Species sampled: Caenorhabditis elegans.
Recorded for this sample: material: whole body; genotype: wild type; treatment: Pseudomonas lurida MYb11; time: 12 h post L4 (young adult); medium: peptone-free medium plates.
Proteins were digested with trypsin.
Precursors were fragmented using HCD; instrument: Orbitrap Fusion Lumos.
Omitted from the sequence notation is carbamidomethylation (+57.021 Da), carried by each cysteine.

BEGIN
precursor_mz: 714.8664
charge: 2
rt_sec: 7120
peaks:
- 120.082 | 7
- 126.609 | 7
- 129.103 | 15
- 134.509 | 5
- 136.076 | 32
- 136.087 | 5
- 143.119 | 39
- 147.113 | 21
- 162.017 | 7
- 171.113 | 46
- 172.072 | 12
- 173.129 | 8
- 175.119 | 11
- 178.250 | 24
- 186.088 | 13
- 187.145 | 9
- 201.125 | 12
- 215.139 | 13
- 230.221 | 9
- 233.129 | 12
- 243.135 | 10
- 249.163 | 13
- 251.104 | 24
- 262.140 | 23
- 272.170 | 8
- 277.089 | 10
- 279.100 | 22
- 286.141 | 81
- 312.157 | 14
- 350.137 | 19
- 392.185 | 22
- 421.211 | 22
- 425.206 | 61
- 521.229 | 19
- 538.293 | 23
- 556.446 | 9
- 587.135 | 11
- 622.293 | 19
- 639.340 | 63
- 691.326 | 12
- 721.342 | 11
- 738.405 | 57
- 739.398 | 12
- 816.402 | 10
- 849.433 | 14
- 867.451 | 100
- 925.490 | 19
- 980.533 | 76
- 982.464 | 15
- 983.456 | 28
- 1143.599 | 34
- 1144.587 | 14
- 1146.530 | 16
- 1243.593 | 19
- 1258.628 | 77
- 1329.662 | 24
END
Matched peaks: {"y1": 147.113, "y2": 262.140, "y3": 425.206, "y4": 538.293, "y5": 639.340, "y6": 738.405, "y7": 867.451, "y8": 980.533, "y9": 1143.599, "y10": 1258.628, "y11": 1329.662, "b2": 171.113, "b3": 286.141, "b6": 691.326, "y1-H2O": 129.103, "y7-H2O": 849.433, "a2": 143.119, "int(VT-CO)": 173.129, "int(TI-CO)": 187.145, "int(VT)": 201.125, "int(TI)": 215.139, "int(LE)": 243.135, "int(DY-CO)": 251.104, "int(DY)": 279.100, "int(ADY)": 350.137, "int(DYL)": 392.185, "int(DYLE)": 521.229, "Imm-Y": 136.076}
Candidate: VADYLEVTIYDK (0.99)
Modified residues: none
Mass error: -0.1 ppm
Backbone bonds with an ion: 11 of 11
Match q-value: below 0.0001
Protein match: Delta(24)-sterol reductase (CELE_Y7A5A.1, Q9XVZ2)
Protein's organism: Caenorhabditis elegans
Measured neutral mass: 1427.718 Da